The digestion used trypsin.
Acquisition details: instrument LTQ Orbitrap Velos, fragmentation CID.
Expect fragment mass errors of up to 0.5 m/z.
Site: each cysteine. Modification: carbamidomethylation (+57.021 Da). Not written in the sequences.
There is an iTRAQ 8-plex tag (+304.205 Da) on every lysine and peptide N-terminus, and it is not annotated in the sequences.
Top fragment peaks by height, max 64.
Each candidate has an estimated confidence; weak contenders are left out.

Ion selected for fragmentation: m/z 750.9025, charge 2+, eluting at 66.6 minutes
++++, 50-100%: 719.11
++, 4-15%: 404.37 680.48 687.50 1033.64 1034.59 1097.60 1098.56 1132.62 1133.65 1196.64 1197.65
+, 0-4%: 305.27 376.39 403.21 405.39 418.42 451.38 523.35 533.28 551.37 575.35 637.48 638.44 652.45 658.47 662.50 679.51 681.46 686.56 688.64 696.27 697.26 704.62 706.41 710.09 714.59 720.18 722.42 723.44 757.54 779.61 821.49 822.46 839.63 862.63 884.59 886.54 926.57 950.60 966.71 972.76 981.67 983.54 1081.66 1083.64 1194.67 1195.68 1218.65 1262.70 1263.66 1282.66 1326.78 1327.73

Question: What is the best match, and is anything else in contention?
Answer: VFEVM[Oxidation]LATDR (secure)

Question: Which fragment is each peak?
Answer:
| m/z | ion |
|---|---|
| 722.42 | y6 |
| 821.49 | y7 |
| 950.60 | y8 |
| 1097.60 | y9 |
| 404.37 | b1 |
| 551.37 | b2 |
| 680.48 | b3 |
| 779.61 | b4 |
| 926.57 | b5 |
| 1326.78 | b9 |
| 376.39 | a1 |
| 652.45 | a3 |
| 405.39 | b1 isotope |
| 681.46 | b3 isotope |
| 822.46 | y7 isotope |
| 1098.56 | y9 isotope |
| 1327.73 | b9 isotope |

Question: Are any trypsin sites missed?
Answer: It has none.

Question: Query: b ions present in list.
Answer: b1, b2, b3, b4, b5 and b9.